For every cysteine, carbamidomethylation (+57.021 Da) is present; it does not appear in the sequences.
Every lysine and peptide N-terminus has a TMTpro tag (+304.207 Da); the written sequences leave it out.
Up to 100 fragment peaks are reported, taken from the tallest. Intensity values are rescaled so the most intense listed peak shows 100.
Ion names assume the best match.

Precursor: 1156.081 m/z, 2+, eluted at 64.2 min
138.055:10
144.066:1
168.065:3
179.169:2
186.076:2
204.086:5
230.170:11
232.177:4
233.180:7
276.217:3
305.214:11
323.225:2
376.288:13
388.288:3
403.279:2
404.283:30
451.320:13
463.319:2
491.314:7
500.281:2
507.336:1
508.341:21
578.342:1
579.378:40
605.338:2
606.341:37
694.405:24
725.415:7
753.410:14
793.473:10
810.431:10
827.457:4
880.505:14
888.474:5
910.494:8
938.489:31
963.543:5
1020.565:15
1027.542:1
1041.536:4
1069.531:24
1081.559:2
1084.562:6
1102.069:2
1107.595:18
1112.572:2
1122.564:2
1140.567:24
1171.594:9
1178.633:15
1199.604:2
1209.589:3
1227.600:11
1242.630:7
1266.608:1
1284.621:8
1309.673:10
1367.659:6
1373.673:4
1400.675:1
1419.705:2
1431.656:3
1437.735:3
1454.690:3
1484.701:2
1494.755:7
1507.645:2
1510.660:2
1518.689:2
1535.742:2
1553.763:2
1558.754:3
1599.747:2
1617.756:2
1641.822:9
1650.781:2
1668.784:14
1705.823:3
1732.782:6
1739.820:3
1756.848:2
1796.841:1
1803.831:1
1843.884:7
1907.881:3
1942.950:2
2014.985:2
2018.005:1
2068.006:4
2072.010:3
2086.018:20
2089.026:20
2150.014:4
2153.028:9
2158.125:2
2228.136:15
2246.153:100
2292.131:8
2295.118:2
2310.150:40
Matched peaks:
- y1, 451.320
- y2, 508.341
- y3, 579.378
- y4, 694.405
- y5, 793.473
- y6, 880.505
- y7, 1027.542
- y8, 1084.562
- y9, 1171.594
- y10, 1242.630
- y11, 1373.673
- y13, 1558.754
- y14, 1705.823
- y16, 1907.881
- b1, 404.283
- b2, 491.314
- b3, 606.341
- b4, 753.410
- b5, 810.431
- b6, 938.489
- b7, 1069.531
- b8, 1140.567
- b9, 1227.600
- b10, 1284.621
- b11, 1431.656
- b12, 1518.689
- b13, 1617.756
- b14, 1732.782
- b15, 1803.831
- y7-CH4SO, 963.543
- y8-CH4SO, 1020.565
- y9-CH4SO, 1107.595
- y10-CH4SO, 1178.633
- y11-CH4SO, 1309.673
- y12-CH4SO, 1437.735
- y12-NH3, 1484.701
- y13-CH4SO, 1494.755
- y14-CH4SO, 1641.822
- y15-CH4SO, 1756.848
- y16-CH4SO, 1843.884
- b8-H2O, 1122.564
- b9-H2O, 1209.589
- b10-H2O, 1266.608
- b11-CH4SO, 1367.659
- b12-CH4SO, 1454.690
- b13-CH4SO, 1553.763
- b13-H2O, 1599.747
- b14-CH4SO, 1668.784
- b15-CH4SO, 1739.820
- b16-CH4SO, 1796.841
- a1, 376.288
- a2, 463.319
- a3, 578.342
- a4, 725.415
- a6, 910.494
- a7, 1041.536
- a8, 1112.572
- a9, 1199.604
- cleaved tag, 305.214
Putative peptide: VSDFGQMASGM[+15.9949]SVDAGK, probability 99%
Molecular formula: C85[13C]14H161N21[15N]4O33S2
Calculated monoisotopic mass: 2310.1481 Da
Share of listed intensity explained: 63%
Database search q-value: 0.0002
Protein's organism: Rattus norvegicus
Measured neutral mass: 2310.147 Da
Stretches of unproven order: none

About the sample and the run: Organism(s): Rattus norvegicus. The sample: material: hippocampus; time: aged (70 weeks old at start); tmt mix: ethanol gavage and water gavage rats; fraction: 17. The protein sample was treated with trypsin for digestion. Run on Q Exactive HF.